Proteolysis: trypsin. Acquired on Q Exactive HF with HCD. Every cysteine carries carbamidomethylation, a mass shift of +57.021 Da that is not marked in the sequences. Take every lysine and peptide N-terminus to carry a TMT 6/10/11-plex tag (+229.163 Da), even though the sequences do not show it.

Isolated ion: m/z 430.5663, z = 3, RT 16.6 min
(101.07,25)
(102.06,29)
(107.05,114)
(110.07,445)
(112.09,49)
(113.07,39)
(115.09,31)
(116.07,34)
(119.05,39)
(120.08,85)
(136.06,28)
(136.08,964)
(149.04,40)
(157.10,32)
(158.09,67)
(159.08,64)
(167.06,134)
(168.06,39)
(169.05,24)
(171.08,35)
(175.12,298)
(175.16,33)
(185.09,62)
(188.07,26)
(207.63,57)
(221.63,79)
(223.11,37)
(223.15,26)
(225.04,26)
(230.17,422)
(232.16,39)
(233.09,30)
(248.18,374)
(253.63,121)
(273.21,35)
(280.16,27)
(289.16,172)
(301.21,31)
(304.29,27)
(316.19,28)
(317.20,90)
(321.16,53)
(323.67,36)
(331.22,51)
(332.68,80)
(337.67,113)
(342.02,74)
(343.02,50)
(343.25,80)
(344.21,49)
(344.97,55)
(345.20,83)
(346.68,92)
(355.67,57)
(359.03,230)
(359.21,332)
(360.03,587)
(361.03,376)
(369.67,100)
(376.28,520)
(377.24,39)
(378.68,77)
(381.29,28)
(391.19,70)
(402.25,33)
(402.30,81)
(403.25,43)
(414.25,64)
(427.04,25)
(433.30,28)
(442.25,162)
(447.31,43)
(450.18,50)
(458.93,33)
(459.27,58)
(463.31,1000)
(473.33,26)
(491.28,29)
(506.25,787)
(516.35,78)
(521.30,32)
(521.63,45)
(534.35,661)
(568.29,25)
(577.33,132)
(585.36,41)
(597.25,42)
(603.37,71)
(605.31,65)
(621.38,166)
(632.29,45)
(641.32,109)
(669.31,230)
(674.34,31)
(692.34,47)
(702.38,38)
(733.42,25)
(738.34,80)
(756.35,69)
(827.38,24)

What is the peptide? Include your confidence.
EM[Oxidation]YSASK (very strong)

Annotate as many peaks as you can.
102.06: immonium E; 136.08: immonium Y; 159.08: internal SA; 223.15: y2-18^2; 230.17: intact tag; 232.16: y2^2; 331.22: a1; 359.21: b1; 376.28: y1; 442.25: b2-64; 463.31: y2; 506.25: b2; 534.35: y3; 603.37: y4-18; 621.38: y4; 641.32: a3; 669.31: b3; 692.34: b4-64; 738.34: b4-18; 756.35: b4; 827.38: b5

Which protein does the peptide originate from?
Adenosylhomocysteinase (Ahcy, P10760), residues 37 to 43.

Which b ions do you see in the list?
b1, b2, b3, b4 and b5.